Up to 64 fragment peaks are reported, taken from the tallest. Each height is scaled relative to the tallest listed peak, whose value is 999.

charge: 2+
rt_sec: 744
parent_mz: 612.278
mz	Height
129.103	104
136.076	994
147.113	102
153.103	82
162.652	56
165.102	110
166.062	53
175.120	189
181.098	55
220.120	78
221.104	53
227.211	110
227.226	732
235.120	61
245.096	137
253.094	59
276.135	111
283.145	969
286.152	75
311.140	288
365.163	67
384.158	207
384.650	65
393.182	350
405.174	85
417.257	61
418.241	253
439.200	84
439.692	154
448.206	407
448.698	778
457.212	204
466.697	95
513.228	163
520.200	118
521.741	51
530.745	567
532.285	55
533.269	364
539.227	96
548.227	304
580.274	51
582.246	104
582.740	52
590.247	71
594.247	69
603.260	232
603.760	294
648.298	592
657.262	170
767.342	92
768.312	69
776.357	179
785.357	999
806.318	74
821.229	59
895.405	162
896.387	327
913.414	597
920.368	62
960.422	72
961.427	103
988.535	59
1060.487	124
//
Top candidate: YFQHDDRDK - confident
Modifications: none
Molecular formula: C53H74N16O18
Calculated monoisotopic mass: 1222.5367 Da
Bonds covered: 7 of 8
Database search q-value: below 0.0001
Stretches of unproven order: R7-D8
Peak labels:
ion	m/z
y1	147.113
y3	418.241
y4	533.269
y5	648.298
y6	785.357
y6^2+	393.182
y7	913.414
y7^2+	457.212
y8	1060.487
y8^2+	530.745
b2	311.140
b3	439.200
b6	806.318
b8^2+	539.227
y1-18	129.103
y6-18	767.342
y7-18	895.405
y7-17	896.387
y7-18^2+	448.206
y7-17^2+	448.698
y8-18^2+	521.741
a2	283.145
p-17^2+	603.760
int(HD)	253.094
int(FQ)	276.135
imm Y	136.076

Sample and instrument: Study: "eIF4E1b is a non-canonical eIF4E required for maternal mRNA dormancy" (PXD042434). Organism(s): Danio rerio. Proteins were proteolysed with trypsin. Ions fragmented via HCD.